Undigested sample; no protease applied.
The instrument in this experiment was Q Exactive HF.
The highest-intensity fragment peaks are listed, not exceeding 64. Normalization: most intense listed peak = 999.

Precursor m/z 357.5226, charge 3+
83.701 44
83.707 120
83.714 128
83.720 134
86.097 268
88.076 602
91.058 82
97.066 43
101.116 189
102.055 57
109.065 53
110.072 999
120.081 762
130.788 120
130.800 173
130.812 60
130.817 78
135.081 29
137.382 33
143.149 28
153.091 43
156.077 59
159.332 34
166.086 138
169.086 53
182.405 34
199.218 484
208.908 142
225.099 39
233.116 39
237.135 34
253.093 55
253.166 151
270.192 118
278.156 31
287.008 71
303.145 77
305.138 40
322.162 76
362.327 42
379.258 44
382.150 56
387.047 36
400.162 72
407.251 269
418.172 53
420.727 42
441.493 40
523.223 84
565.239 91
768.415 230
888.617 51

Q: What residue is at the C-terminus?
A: F (phenylalanine).

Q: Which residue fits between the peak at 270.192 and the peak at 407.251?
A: For a gap of 137.059, the match is histidine (H), with residue mass 137.059.

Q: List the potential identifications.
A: IRHVFDHF
Chance of being right: 0.99

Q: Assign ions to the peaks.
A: 166.086 y1, 303.145 y2, 418.172 y3, 565.239 y4, 270.192 b2, 407.251 b3, 768.415 b6, 400.162 y3-H2O, 253.166 b2-NH3, 379.258 a3, 225.099 int DH-CO, 237.135 int HV, 253.093 int DH, 86.097 immonium L/I, 110.072 immonium H, 120.081 immonium F

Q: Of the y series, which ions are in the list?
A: y1, y2, y3 and y4.

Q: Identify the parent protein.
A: Tumor necrosis factor alpha-induced protein 8-like protein 2 (TNFAIP8L2, Q6P589), residues 143 to 150.

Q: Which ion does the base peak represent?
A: The peak at m/z 110.072 is the ion immonium H, which here means the immonium ion of histidine.